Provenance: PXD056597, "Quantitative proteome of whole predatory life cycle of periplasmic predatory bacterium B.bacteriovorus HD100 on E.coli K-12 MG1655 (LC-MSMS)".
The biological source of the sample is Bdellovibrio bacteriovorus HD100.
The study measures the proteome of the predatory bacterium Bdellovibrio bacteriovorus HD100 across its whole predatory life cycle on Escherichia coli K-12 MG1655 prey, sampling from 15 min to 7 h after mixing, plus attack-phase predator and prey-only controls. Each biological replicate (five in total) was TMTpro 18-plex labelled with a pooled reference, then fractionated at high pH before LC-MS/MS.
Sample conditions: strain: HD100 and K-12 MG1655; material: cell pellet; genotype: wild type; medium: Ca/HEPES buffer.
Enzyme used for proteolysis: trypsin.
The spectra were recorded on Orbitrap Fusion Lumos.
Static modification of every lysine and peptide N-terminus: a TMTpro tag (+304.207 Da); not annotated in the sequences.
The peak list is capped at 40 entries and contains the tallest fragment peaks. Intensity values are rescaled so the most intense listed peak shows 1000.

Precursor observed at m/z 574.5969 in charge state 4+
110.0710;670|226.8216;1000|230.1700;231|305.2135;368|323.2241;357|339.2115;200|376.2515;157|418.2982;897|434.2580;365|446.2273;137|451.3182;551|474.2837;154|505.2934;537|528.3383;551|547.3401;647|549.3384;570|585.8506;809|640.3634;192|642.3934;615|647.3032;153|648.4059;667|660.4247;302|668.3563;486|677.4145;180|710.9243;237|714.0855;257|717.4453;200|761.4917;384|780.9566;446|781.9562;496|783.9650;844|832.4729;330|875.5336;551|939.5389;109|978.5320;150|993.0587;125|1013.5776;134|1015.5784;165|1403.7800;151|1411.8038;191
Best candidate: IMVLNHLDGDKK
Estimated confidence: very high, 99%
Modified residues: only the fixed ones
Formula: C84[13C]21H178N20[15N]6O27S
Mass error: -0.7 ppm
Explained intensity: 47%
Backbone bonds with an ion: 9 of 11
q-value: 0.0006
Interpreted peaks: 110.0710: immonium H | 305.2135: whole tag | 418.2982: b1 | 451.3182: y1 | 474.2837: y7^3 | 528.3383: y4^2 | 549.3384: b2 | 585.8506: y5^2 | 640.3634: b9-18^2 | 642.3934: y6^2 | 648.4059: b3 | 710.9243: y7^2 | 761.4917: b4 | 875.5336: b5 | 939.5389: y11^2